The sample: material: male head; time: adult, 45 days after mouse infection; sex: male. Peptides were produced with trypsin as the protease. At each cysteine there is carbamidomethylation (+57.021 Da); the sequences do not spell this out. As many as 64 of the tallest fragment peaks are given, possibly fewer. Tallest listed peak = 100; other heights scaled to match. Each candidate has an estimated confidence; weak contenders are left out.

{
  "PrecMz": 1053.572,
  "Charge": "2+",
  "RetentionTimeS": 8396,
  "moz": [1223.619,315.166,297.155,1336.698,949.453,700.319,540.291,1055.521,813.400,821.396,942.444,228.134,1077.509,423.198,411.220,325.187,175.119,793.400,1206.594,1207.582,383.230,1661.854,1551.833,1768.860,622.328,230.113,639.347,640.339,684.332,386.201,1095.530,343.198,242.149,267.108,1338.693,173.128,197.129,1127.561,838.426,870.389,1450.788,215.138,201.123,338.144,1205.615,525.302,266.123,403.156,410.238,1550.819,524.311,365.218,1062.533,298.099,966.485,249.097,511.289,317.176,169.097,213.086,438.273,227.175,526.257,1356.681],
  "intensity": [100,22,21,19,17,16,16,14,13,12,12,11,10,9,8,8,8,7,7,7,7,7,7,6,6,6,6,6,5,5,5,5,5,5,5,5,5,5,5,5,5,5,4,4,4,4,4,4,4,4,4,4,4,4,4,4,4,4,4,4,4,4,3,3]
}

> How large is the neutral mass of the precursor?
The expression (m/z − 1.00728) × 2 evaluates to 2105.129 Da.

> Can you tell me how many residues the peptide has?
Length: 18 residues.

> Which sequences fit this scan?
INSIQTLLPALELCHQQK
Reliability: near certain

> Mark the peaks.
{"y10": 1223.619, "b3": 315.166, "b3-18": 297.155, "y11": 1336.698, "y5": 700.319, "y4": 540.291, "y8": 1055.521, "y6": 813.400, "y7": 942.444, "b2": 228.134, "b4-17": 411.220, "internal IQT-18": 325.187, "y10-17": 1206.594, "y14-17": 1661.854, "y13 13C": 1551.833, "internal QT": 230.113, "b6-18": 639.347, "b6-17": 640.339, "internal PALELC": 684.332, "y3-17": 386.201, "internal IQT": 343.198, "internal IQ": 242.149, "internal SI-28": 173.128, "internal TL-18": 197.129, "internal TL": 215.138, "internal SI": 201.123, "y10-18": 1205.615, "internal HQ": 266.123, "b4-18": 410.238, "y13": 1550.819, "internal PALEL": 524.311, "internal CH": 298.099, "internal PA": 169.097, "internal LL": 227.175}